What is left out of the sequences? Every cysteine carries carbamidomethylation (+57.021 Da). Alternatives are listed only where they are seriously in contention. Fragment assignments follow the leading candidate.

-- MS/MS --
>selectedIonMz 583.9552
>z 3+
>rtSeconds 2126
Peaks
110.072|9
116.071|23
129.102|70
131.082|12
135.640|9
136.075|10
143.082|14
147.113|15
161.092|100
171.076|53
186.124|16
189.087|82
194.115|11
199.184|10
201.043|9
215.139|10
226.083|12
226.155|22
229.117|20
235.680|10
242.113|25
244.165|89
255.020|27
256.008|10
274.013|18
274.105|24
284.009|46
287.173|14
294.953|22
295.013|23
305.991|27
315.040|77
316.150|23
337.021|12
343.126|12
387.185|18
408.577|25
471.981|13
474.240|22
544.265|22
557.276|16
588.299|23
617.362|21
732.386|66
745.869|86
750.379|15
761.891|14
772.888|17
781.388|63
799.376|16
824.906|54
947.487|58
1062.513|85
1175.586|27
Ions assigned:
ion	m/z
a2	161.092
y2	244.165
y14(2+)	745.869
y10	1062.513
b2	189.087
y1-H2O	129.102
y7	732.386
y15(2+)	781.388
y9	947.487
y16(2+)	824.906
b2-H2O	171.076
y11	1175.586
b3-H2O	242.113
internal ASD	274.105
internal SDL	316.150
y11(2+)	588.299
y9(2+)	474.240
y2-H2O	226.155
y6	617.362
internal DL	229.117
internal ASDL	387.185
y15-NH3(2+)	772.888
internal GK	186.124
y1	147.113
internal TGK	287.173
Peptide call: TSASDLLDSQDSTGKPK, 99%
Chemical formula: C71H120N20O31
Calculated monoisotopic mass: 1748.8428 Da
Matched intensity: 67%
Bonds covered: 10 of 16
Protein's organism: Homo sapiens

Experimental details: The sample was taken from Homo sapiens. Fragmentation mode: HCD.